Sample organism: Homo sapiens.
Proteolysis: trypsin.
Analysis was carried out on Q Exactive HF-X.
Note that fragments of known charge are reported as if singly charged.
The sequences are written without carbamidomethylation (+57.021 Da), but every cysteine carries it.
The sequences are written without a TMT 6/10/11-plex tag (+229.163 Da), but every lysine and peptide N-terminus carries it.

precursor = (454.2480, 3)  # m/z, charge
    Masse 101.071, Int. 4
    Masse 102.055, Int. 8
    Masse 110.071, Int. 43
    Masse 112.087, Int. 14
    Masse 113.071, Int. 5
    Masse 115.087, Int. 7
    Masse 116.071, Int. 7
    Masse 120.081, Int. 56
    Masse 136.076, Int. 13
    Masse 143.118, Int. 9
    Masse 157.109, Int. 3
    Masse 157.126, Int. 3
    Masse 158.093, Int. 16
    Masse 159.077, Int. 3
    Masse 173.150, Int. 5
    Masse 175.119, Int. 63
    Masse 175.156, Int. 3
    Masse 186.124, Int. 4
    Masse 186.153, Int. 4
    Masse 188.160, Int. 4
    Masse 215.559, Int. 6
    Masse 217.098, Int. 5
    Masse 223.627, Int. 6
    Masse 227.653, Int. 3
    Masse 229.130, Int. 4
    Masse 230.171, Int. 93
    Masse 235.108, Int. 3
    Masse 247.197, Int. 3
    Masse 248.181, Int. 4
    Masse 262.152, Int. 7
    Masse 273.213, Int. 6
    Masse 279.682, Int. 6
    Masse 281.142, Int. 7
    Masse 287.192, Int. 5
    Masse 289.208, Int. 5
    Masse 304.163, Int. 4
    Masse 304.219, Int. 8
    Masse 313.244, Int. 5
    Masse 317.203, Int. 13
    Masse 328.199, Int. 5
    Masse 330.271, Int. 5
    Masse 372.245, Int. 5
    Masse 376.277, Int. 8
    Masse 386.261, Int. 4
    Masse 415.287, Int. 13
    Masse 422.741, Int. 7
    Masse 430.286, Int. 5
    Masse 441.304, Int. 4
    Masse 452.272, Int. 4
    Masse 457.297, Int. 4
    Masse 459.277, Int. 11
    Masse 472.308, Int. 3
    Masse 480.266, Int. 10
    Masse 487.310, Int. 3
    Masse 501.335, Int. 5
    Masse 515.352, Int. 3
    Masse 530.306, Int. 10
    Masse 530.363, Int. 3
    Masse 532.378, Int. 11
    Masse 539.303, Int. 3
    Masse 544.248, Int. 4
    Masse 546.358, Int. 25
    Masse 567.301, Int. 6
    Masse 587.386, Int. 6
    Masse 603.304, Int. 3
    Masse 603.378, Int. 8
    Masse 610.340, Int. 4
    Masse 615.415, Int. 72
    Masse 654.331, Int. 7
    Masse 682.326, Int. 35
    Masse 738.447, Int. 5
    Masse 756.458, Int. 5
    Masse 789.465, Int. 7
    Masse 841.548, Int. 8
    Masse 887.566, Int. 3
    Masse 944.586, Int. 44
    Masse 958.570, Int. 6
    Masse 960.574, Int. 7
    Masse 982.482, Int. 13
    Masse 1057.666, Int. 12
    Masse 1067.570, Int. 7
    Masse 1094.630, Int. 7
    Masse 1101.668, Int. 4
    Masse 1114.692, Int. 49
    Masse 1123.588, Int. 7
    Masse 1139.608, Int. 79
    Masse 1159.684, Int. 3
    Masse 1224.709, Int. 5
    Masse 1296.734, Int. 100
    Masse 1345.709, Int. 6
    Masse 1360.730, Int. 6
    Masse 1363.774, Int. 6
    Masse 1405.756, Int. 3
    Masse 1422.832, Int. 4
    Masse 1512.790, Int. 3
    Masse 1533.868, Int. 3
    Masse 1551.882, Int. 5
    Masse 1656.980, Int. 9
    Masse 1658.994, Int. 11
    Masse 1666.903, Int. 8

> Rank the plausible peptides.
SYSDM(+15.99)KR (very strong, 99%)

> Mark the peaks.
intact tag (230.171), y_3-CH4SO (615.415), y_1 (175.119), b_4 (682.326), y_1-NH3 (158.093), imm(R-NH3) (112.087), b_1 (317.203), imm(Y) (136.076), y_2 (532.378), b_2 (480.266), a_4 (654.331), prec (1360.730), b_3 (567.301), a_1 (289.208), a_2 (452.272), y_2-NH3 (515.352), y_1-H2O (157.109), a_3 (539.303)

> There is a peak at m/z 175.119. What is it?
The ion at m/z 175.119 is y_1, corresponding to the last residue (R), charge 1+.

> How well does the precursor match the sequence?
theoretical_mz=454.2480; error=0.0 ppm.